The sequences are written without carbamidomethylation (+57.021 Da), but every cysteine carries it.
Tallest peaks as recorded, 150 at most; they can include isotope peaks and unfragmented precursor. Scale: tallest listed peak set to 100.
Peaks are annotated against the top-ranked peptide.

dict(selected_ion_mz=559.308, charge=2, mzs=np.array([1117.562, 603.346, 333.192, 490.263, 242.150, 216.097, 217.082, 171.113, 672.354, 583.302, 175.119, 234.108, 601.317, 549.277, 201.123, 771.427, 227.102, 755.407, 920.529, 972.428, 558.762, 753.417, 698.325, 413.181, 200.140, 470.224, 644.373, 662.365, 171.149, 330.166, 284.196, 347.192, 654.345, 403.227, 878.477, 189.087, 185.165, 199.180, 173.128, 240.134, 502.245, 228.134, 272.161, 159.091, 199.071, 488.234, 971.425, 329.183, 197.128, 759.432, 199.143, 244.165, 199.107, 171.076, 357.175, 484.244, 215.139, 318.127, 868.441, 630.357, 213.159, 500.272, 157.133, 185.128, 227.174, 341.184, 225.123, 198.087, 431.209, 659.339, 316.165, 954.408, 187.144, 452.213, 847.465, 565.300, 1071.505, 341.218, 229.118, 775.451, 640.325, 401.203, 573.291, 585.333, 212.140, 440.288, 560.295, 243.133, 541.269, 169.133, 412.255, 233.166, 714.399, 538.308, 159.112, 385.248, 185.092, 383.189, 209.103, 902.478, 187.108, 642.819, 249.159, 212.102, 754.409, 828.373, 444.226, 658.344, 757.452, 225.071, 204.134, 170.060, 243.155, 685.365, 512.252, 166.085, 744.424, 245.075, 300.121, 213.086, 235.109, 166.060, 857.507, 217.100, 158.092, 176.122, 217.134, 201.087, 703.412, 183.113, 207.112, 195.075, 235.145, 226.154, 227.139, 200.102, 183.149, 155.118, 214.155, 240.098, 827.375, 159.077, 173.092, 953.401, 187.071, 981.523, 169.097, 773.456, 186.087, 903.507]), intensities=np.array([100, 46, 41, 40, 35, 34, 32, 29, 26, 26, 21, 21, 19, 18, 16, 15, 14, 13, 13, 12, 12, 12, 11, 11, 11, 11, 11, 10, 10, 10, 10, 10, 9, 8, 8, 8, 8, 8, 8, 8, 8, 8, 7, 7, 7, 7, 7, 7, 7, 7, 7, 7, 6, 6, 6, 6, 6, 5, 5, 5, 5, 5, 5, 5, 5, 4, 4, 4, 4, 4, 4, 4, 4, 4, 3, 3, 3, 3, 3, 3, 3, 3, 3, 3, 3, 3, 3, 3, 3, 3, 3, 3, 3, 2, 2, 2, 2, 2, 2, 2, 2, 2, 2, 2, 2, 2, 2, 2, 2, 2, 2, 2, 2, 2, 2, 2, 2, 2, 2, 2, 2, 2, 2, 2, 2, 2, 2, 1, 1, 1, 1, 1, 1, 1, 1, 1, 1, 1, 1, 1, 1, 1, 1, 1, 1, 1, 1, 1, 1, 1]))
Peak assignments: 234.108 y2 +QS; 347.192 y3 +L; 171.113 b2 +AV; 272.161 b3 +T; 488.234 b5 +SE; 601.317 b6 +I; 672.354 b7 +A; 771.427 b8 +V; 216.097 y2-18; 217.082 y2-17; 329.183 y3-18; 330.166 y3-17; 500.272 y5-17; 341.184 b4-18; 470.224 b5-18; 583.302 b6-18; 654.345 b7-18; 753.417 b8-18; 244.165 a3; 284.196 internal IAV; 300.121 internal TSE-18; 318.127 internal TSE; 341.218 internal VLQ; 401.203 internal SEIA; 412.255 internal AVLQ; 431.209 internal TSEI; 217.100 y2-18+i; 235.109 y2+i
Sequences that fit: {"AVTSEIAVLQS": "99%"}
Calculated monoisotopic mass: 1116.6027 Da
Matched intensity: 29%
Bonds covered: 7 of 10
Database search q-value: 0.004
Species: Mus musculus
Order not fixed by the main ion series: A1-V2, S4-E5, Q10-S11

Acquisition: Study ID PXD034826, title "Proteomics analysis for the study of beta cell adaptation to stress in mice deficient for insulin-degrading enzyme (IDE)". Organism of origin: Mus musculus. Sample conditions: strain: NOD; material: pancreatic islets. The proteins were cleaved with trypsin. Source instrument: timsTOF. Multiply charged fragments may be listed at their singly charged m/z, since the data were charge-deconvoluted.